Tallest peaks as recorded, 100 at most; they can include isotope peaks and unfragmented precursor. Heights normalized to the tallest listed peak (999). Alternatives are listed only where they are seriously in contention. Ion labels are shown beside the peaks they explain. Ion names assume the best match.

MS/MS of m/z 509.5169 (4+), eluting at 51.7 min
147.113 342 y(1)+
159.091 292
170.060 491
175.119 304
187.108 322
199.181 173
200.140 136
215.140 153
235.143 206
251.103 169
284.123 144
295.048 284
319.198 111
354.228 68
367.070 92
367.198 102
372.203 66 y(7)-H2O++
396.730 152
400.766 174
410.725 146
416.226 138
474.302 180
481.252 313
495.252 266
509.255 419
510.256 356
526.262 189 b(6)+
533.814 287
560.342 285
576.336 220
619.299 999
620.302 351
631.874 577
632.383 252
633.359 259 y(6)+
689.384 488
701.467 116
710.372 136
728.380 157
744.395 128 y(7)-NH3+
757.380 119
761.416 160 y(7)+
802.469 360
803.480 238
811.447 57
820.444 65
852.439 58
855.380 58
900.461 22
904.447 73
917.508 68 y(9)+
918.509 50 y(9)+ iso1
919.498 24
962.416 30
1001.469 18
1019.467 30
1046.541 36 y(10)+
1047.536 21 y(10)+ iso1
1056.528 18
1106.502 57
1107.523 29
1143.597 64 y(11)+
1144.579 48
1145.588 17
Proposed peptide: NSGPAVPAPTPEGVQAVNTTK - 90%
Mods: none
Calculated mass: 2034.0382 Da
Mass error: +0.2 ppm
Intensity explained: 12%
Bonds covered: 7 of 20
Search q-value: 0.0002
Protein match: Treacle protein domain-containing protein (Tcof1, Q3TAB2)
Protein positions: 222-242
Organism: Mus musculus
Observed mass: 2034.038 Da
Order taken from the database: N1-V6, P7-T10, G13-V14, A16-T20

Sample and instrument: The sample was obtained from Mus musculus. Sample details: material: nuclear extract; extract: GFP-trap immunoprecipitate. Proteolytic enzyme: trypsin. Acquisition: HCD on Q Exactive HF-X.